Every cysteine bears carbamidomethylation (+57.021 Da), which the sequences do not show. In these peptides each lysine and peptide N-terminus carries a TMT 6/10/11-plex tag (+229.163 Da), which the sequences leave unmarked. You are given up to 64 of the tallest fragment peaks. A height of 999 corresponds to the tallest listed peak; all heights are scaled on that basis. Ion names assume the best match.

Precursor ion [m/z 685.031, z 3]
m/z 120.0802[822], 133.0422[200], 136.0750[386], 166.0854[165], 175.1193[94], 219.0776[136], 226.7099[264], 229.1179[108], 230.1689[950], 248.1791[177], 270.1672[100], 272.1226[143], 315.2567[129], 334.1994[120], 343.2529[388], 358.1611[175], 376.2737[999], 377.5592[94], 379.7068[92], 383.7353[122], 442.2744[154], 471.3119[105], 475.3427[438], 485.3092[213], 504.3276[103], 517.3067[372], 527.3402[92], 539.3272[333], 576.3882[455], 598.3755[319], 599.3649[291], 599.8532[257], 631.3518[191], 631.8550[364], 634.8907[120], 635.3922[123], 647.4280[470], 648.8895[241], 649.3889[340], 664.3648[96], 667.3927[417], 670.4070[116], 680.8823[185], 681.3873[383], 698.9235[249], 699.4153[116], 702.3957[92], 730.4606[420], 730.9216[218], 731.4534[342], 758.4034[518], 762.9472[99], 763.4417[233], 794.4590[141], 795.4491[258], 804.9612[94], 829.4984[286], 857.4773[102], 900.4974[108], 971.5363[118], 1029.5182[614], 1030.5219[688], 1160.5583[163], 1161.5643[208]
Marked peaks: 376.2737 y1, 230.1689 tag ion, 1030.5219 b8+i, 1029.5182 b8, 758.4034 b5, 647.4280 y4, 576.3882 y3, 475.3427 y2, 730.4606 y5-CH4SO, 343.2529 b1, 731.4534 y5-CH4SO+i, 598.3755 b4, 1161.5643 b9+i, 133.0422 immonium C(cam), 1160.5583 b9, 272.1226 VGD internal, 794.4590 y5, 315.2567 a1, 857.4773 b6, 527.3402 b3
Proposed sequence: LPSACVGDMVM[Oxidation]ATVK
Confidence in the match: confident, 99%
Intensity explained: 46%
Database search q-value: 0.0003
Order taken from the database: P2-S3, G7-D8

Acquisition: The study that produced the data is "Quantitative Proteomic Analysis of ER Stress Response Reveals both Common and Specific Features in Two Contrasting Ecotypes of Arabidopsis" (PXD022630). In terms of species, the sample is from Arabidopsis thaliana. Sample conditions: material: whole seedlings. The protease here was trypsin. MS/MS on Q Exactive, fragmentation by HCD.